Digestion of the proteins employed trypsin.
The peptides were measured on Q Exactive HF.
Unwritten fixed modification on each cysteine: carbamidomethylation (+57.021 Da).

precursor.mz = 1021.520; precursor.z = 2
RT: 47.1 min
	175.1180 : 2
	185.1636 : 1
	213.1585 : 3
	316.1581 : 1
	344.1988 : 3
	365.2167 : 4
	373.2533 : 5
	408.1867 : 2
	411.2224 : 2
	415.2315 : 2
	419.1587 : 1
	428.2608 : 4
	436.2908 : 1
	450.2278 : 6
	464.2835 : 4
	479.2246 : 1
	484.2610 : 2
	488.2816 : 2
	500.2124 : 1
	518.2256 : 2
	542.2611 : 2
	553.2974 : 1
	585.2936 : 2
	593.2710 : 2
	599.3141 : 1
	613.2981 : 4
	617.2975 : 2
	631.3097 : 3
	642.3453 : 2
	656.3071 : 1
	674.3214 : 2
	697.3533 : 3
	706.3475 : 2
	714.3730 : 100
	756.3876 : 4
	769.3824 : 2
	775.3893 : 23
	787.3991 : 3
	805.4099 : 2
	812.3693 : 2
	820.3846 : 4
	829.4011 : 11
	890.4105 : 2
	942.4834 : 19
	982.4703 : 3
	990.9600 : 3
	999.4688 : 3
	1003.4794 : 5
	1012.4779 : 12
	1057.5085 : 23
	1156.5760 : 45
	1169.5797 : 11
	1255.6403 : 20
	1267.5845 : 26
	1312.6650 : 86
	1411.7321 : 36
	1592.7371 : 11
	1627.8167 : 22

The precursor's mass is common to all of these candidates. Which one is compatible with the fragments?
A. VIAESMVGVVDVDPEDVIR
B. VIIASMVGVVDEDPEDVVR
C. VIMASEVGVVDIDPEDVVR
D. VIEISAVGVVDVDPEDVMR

It's C: VIMASEVGVVDIDPEDVVR. b and y ion matches: 10 for A, 6 for B, 17 for C and 2 for D.

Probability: 99%
Assigned peaks:
y1: 175.1180
y3: 373.2533
y4: 488.2816
y6: 714.3730
y7: 829.4011
y8: 942.4834
y9: 1057.5085
y10: 1156.5760
y11: 1255.6403
y12: 1312.6650
y13: 1411.7321
y15: 1627.8167
b2: 213.1585
b3: 344.1988
b4: 415.2315
b6: 631.3097
b8: 787.3991
y5-18: 599.3141
y6-17: 697.3533
y7-17: 812.3693
y15-18^2: 805.4099
b5-18: 484.2610
b6-18: 613.2981
b8-18: 769.3824
a2: 185.1636
internal MASE: 419.1587